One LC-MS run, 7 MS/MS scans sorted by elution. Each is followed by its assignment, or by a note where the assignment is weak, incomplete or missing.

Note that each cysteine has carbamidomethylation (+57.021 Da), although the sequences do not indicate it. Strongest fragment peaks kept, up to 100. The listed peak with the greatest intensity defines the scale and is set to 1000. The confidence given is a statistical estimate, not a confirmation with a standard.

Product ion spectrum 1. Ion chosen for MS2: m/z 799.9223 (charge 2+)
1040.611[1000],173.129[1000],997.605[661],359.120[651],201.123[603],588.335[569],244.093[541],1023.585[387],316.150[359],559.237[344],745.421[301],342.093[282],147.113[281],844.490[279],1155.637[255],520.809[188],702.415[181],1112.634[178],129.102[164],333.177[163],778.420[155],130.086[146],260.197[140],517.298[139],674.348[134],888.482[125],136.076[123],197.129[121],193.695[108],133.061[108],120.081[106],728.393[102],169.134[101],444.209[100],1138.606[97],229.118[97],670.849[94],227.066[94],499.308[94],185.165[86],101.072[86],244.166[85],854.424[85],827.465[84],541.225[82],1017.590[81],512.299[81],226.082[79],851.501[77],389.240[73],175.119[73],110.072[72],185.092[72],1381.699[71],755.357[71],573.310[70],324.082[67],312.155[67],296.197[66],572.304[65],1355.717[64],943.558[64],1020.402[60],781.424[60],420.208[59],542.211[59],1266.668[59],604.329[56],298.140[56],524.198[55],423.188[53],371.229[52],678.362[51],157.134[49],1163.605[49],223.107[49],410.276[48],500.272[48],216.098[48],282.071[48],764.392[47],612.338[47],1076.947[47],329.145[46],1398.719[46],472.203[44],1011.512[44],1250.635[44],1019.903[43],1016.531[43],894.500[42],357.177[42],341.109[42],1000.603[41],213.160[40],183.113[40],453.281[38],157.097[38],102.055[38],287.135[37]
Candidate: SLDQDPVVR(+0.98)AQEIK
Match confidence: 0.99
Other candidates: none found
Formula: C68H115N19O25
Precursor mass error: -0.7 ppm
Neutral mass: 1597.830 Da
What each peak is: 101.072 [imm Q]; 102.055 [imm E]; 129.102 [y1-H2O]; 130.086 [y1-NH3]; 147.113 [y1]; 169.134 [internal PV-CO]; 173.129 [a2]; 183.113 [b2-H2O]; 197.129 [internal PV]; 201.123 [b2]; 216.098 [internal DQ-CO]; 229.118 [internal LD]; 244.093 [internal DQ]; 260.197 [y2]; 296.197 [internal PVV]; 298.140 [b3-H2O]; 312.155 [internal DPV]; 316.150 [b3]; 329.145 [internal AQE]; 357.177 [internal LDQ]; 359.120 [internal DQD]; 371.229 [y3-H2O]; 389.240 [y3]; 444.209 [b4]; 453.281 [internal PVVR(+0.98)]; 472.203 [internal LDQD]; 500.272 [y4-NH3]; 512.299 [y9-NH3++]; 517.298 [y4]; 520.809 [y9++]; 541.225 [b5-H2O]; 542.211 [b5-NH3]; 559.237 [b5]; 588.335 [y5]; 728.393 [y6-NH3]; 745.421 [y6]; 755.357 [b7]; 827.465 [y7-NH3]; 844.490 [y7]; 854.424 [b8]; 943.558 [y8]; 1011.512 [b9]; 1023.585 [y9-NH3]; 1040.611 [y9]; 1138.606 [y10-NH3]; 1155.637 [y10]; 1266.668 [y11-NH3]; 1381.699 [y12-NH3]; 1398.719 [y12]

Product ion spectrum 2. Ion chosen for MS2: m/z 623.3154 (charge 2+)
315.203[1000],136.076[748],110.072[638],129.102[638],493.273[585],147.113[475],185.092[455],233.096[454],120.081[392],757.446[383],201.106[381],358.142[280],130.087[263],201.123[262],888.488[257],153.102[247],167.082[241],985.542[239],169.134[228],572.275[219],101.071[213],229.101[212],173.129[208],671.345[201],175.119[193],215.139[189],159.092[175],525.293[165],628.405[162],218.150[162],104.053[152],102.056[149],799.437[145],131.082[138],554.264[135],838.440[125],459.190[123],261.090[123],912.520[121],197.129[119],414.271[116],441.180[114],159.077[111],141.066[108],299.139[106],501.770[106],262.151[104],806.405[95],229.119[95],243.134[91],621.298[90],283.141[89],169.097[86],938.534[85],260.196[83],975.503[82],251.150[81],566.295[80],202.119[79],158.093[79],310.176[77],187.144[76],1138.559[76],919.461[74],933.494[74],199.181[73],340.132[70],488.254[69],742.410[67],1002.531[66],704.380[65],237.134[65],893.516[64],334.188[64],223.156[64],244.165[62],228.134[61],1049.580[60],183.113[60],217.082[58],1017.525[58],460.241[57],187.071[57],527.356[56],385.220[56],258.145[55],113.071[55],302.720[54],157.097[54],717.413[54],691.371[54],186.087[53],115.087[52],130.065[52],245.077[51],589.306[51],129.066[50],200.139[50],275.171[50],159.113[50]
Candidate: EMPMQ(+0.98)TLVPAK
Match confidence: 0.99
Other candidates: none found
Formula: C54H92N12O17S2
Precursor mass error: +1.4 ppm
Neutral mass: 1244.616 Da
What each peak is: 102.056 [a1]; 104.053 [imm M]; 129.102 [y1-H2O]; 130.087 [y1-NH3]; 147.113 [y1]; 200.139 [y2-H2O]; 201.123 [y2-NH3]; 218.150 [y2]; 233.096 [a2]; 261.090 [b2]; 315.203 [y3]; 340.132 [b3-H2O]; 358.142 [b3]; 414.271 [y4]; 459.190 [internal PMQ(+0.98)T]; 493.273 [y9++]; 527.356 [y5]; 572.275 [internal PMQ(+0.98)TL]; 628.405 [y6]; 671.345 [internal PMQ(+0.98)TLV]; 757.446 [y7]; 888.488 [y8]; 985.542 [y9]

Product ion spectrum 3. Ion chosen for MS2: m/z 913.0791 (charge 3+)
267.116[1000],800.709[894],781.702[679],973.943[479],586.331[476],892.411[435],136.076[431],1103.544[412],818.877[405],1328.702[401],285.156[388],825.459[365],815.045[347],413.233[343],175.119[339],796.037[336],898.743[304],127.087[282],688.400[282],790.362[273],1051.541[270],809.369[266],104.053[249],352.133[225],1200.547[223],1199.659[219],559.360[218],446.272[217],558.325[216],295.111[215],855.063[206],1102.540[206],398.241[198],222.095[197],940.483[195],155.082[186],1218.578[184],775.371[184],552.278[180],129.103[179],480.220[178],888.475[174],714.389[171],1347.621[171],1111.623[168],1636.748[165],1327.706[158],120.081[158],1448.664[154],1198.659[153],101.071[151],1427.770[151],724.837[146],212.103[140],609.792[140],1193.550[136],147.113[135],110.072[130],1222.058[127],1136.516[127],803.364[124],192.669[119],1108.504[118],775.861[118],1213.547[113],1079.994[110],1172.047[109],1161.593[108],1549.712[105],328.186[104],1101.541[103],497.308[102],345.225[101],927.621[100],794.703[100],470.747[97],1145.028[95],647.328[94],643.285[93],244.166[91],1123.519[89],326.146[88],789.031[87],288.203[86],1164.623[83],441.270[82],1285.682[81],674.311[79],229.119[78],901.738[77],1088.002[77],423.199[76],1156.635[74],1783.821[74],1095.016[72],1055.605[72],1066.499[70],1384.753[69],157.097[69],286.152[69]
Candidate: (+43.01)-MYGPGGGKYFSTTEDYDHEITGLR
Match confidence: 0.65
Other candidates: MYGPGGGK(+43.01)YFSTTEDYDHEITGLR, 0.30
The peaks do not settle the modification site.
Neutral mass: 2736.215 Da
What each peak is (top candidate): 104.053 [imm M]; 110.072 [imm H]; 120.081 [imm F]; 136.076 [imm Y]; 175.119 [y1]; 212.103 [internal GPG]; 288.203 [y2]; 345.225 [y3]; 413.233 [y7++]; 446.272 [y4]; 470.747 [y8++]; 552.278 [y9++]; 559.360 [y5]; 609.792 [y10++]; 674.311 [y11++]; 688.400 [y6]; 724.837 [y12++]; 781.702 [y21+++]; 800.709 [y22+++]; 818.877 [y14++]; 825.459 [y7]; 855.063 [y23+++]; 892.411 [y15++]; 940.483 [y8]; 973.943 [y16++]; 1066.499 [y18++]; 1095.016 [y19++]; 1103.544 [y9]; 1123.519 [y20++]; 1172.047 [y21++]; 1218.578 [y10]; 1347.621 [y11]; 1448.664 [y12]; 1549.712 [y13]; 1636.748 [y14]; 1783.821 [y15]

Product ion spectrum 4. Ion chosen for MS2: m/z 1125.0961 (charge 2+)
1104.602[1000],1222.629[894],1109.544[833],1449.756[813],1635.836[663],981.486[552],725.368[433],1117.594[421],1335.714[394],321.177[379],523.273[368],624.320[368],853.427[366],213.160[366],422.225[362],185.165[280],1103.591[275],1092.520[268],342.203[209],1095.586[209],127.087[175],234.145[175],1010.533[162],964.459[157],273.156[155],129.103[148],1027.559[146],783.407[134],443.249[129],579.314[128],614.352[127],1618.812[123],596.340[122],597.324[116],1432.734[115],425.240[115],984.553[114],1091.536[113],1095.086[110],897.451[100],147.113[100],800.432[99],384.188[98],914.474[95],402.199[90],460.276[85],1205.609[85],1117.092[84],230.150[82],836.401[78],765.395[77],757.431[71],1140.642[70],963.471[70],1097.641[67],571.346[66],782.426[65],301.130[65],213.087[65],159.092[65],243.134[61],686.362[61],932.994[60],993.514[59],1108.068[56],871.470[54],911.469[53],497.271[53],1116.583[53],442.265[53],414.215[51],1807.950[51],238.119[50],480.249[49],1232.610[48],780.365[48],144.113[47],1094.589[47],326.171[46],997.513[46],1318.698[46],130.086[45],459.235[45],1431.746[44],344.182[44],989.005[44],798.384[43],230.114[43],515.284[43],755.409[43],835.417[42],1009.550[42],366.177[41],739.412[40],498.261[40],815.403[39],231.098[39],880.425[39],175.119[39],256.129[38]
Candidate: VLETK(+43.01)WNLLQQQTTTTSSK
Match confidence: 0.99
Other candidates: none found
Formula: C97H161N27O34
Precursor mass error: +3.4 ppm
Neutral mass: 2248.178 Da
What each peak is: 129.103 [y1-H2O]; 130.086 [y1-NH3]; 147.113 [y1]; 159.092 [imm W]; 185.165 [a2]; 213.087 [internal ET-H2O]; 213.160 [b2]; 230.114 [internal QT]; 231.098 [internal ET]; 234.145 [y2]; 243.134 [internal LE]; 273.156 [internal TK(+43.01)]; 301.130 [internal WN]; 321.177 [y3]; 326.171 [internal LET-H2O]; 342.203 [b3]; 344.182 [internal LET]; 384.188 [internal ETK(+43.01)-H2O]; 402.199 [internal ETK(+43.01)]; 414.215 [internal WNL]; 422.225 [y4]; 425.240 [b4-H2O]; 443.249 [b4]; 459.235 [internal TK(+43.01)W]; 515.284 [internal LETK(+43.01)]; 523.273 [y5]; 596.340 [b5-H2O]; 597.324 [b5-NH3]; 614.352 [b5]; 624.320 [y6]; 725.368 [y7]; 782.426 [b6-H2O]; 783.407 [b6-NH3]; 800.432 [b6]; 835.417 [y8-H2O]; 836.401 [y8-NH3]; 853.427 [y8]; 897.451 [b7-NH3]; 914.474 [b7]; 963.471 [y9-H2O]; 964.459 [y9-NH3]; 981.486 [y9]; 1009.550 [b8-H2O]; 1010.533 [b8-NH3]; 1027.559 [b8]; 1091.536 [y10-H2O]; 1092.520 [y10-NH3]; 1109.544 [y10]; 1116.583 [precursor-NH3++]; 1117.092 [precursor-NH3++ M+1]; 1140.642 [b9]; 1205.609 [y11-NH3]; 1222.629 [y11]; 1335.714 [y12]; 1431.746 [y13-H2O]; 1432.734 [y13-NH3]; 1449.756 [y13]; 1618.812 [y14-NH3]; 1635.836 [y14]

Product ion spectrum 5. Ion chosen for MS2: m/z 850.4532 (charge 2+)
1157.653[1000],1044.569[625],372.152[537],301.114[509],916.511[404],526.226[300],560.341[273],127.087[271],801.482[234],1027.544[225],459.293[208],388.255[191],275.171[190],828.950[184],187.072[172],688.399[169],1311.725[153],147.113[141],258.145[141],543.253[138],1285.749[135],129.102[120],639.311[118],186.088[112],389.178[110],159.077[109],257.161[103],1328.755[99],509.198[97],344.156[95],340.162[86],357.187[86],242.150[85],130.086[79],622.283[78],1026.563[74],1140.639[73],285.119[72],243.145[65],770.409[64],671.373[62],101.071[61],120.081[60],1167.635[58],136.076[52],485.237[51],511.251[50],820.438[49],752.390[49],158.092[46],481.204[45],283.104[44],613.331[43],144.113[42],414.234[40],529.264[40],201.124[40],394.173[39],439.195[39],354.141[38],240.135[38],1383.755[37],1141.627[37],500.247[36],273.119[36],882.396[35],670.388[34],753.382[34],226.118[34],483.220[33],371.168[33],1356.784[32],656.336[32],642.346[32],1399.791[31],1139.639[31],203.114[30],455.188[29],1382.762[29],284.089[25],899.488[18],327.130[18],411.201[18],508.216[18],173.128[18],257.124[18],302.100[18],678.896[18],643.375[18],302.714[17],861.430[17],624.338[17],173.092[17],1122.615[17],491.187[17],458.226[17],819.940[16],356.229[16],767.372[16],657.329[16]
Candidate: DANAK(+43.01)LQDLQTALQK
Match confidence: 0.99
Other candidates: none found
Formula: C71H122N22O26
Precursor mass error: +1.0 ppm
Neutral mass: 1698.892 Da
What each peak is: 101.071 [imm Q]; 129.102 [y1-H2O]; 130.086 [y1-NH3]; 147.113 [y1]; 158.092 [internal AN-CO]; 159.077 [a2]; 173.092 [internal TA]; 186.088 [internal AN]; 187.072 [b2]; 242.150 [internal LQ]; 243.145 [internal AK(+43.01)]; 257.124 [internal ANA]; 257.161 [y2-H2O]; 258.145 [y2-NH3]; 273.119 [a3]; 275.171 [y2]; 283.104 [b3-H2O]; 284.089 [b3-NH3]; 301.114 [b3]; 344.156 [a4]; 354.141 [b4-H2O]; 356.229 [internal AK(+43.01)L]; 357.187 [internal NAK(+43.01)]; 372.152 [b4]; 388.255 [y3]; 414.234 [internal LQTA]; 458.226 [internal DLQT]; 459.293 [y4]; 485.237 [internal QDLQ]; 526.226 [b5-NH3]; 543.253 [b5]; 560.341 [y5]; 639.311 [b6-NH3]; 656.336 [b6]; 670.388 [y6-H2O]; 671.373 [y6-NH3]; 688.399 [y6]; 767.372 [b7-NH3]; 801.482 [y7]; 882.396 [b8-NH3]; 899.488 [y8-NH3]; 916.511 [y8]; 1026.563 [y9-H2O]; 1027.544 [y9-NH3]; 1044.569 [y9]; 1139.639 [y10-H2O]; 1157.653 [y10]; 1311.725 [y11-NH3]; 1328.755 [y11]; 1382.762 [y12-NH3]; 1383.755 [y12-NH3 M+1]; 1399.791 [y12]

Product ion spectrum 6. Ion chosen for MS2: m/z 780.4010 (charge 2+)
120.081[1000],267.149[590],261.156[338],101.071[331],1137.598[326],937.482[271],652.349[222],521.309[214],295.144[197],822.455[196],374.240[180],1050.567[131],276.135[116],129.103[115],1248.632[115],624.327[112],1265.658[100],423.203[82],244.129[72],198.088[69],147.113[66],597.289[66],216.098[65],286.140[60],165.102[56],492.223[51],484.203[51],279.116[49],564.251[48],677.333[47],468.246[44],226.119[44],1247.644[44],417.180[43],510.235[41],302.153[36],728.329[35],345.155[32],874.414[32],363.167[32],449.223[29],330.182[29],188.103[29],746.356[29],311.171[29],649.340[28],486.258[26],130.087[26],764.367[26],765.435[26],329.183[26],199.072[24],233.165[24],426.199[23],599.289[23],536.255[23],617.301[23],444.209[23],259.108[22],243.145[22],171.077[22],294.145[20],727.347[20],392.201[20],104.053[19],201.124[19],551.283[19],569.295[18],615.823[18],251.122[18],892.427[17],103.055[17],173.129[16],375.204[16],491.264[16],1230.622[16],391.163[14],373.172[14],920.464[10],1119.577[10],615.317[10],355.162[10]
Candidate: FFQSLDGIMFINK
Match confidence: 0.99
Other candidates: none found
Formula: C74H110N16O19S
Precursor mass error: +1.3 ppm
Neutral mass: 1558.787 Da
What each peak is: 101.071 [imm Q]; 104.053 [imm M]; 120.081 [imm F]; 129.103 [y1-H2O]; 130.087 [y1-NH3]; 147.113 [y1]; 173.129 [internal SL-CO]; 188.103 [internal QS-CO]; 198.088 [internal QS-H2O]; 201.124 [internal SL]; 216.098 [internal QS]; 243.145 [y2-H2O]; 244.129 [y2-NH3]; 251.122 [internal MF-CO]; 261.156 [y2]; 267.149 [a2]; 276.135 [internal FQ]; 279.116 [internal MF]; 286.140 [internal LDG]; 295.144 [b2]; 302.153 [internal GIM]; 311.171 [internal QSL-H2O]; 329.183 [internal QSL]; 345.155 [internal FQS-H2O]; 363.167 [internal FQS]; 373.172 [internal SLDG]; 374.240 [y3]; 375.204 [internal FIN]; 392.201 [internal IMF]; 417.180 [internal DGIM]; 423.203 [b3]; 444.209 [internal QSLD]; 449.223 [internal GIMF]; 492.223 [b4-H2O]; 510.235 [b4]; 521.309 [y4]; 624.327 [y11-H2O++]; 652.349 [y5]; 765.435 [y6]; 822.455 [y7]; 937.482 [y8]; 1050.567 [y9]; 1137.598 [y10]; 1247.644 [y11-H2O]; 1248.632 [y11-NH3]; 1265.658 [y11]

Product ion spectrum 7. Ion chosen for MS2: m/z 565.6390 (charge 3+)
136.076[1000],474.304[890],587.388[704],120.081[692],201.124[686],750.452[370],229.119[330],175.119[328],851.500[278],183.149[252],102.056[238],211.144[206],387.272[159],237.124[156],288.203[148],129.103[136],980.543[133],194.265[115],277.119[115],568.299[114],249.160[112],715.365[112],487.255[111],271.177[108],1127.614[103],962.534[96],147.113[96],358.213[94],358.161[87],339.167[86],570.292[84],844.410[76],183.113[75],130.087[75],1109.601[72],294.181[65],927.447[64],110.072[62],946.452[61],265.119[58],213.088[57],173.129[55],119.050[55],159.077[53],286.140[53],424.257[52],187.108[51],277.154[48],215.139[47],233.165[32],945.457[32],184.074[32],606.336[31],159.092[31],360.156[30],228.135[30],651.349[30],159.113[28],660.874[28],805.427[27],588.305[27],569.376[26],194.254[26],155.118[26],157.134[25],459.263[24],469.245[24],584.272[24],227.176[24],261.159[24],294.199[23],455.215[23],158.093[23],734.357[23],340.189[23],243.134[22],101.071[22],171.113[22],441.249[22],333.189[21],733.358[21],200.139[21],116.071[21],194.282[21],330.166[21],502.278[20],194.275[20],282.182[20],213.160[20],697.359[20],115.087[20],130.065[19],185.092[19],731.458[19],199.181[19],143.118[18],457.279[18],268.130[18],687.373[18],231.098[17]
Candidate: N(+0.98)LEPLFETYLSVLR
Match confidence: 0.99
Other candidates: none found
Formula: C79H123N17O24
Precursor mass error: +1.5 ppm
Neutral mass: 1693.895 Da
What each peak is: 102.056 [imm E]; 120.081 [imm F]; 136.076 [imm Y]; 158.093 [y1-NH3]; 159.113 [internal SV-CO]; 175.119 [y1]; 183.149 [internal PL-CO]; 187.108 [internal SV]; 201.124 [a2]; 211.144 [internal PL]; 213.088 [internal ET-H2O]; 213.160 [internal VL]; 215.139 [internal LE-CO]; 229.119 [b2]; 231.098 [internal ET]; 233.165 [internal LF-CO]; 237.124 [internal TY-CO]; 243.134 [internal LE]; 249.160 [internal YL-CO]; 261.159 [internal LF]; 265.119 [internal TY]; 271.177 [y2-NH3]; 277.119 [internal FE]; 277.154 [internal YL]; 288.203 [y2]; 294.199 [y5++]; 330.166 [a3]; 340.189 [internal LEP]; 358.161 [b3]; 358.213 [internal PLF]; 387.272 [y3]; 455.215 [b4]; 457.279 [y4-NH3]; 474.304 [y4]; 487.255 [internal EPLF]; 568.299 [b5]; 569.376 [y5-H2O]; 587.388 [y5]; 588.305 [internal PLFET]; 687.373 [a6]; 697.359 [b6-H2O]; 715.365 [b6]; 750.452 [y6]; 844.410 [b7]; 851.500 [y7]; 927.447 [b8-H2O]; 945.457 [b8]; 962.534 [y8-H2O]; 980.543 [y8]; 1109.601 [y9-H2O]; 1127.614 [y9]

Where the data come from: The sample derives from Homo sapiens. Conditions of this sample: material: saliva; clinical group: healthy; fraction: 1. Proteins were proteolysed with trypsin. Peptides were fragmented with HCD.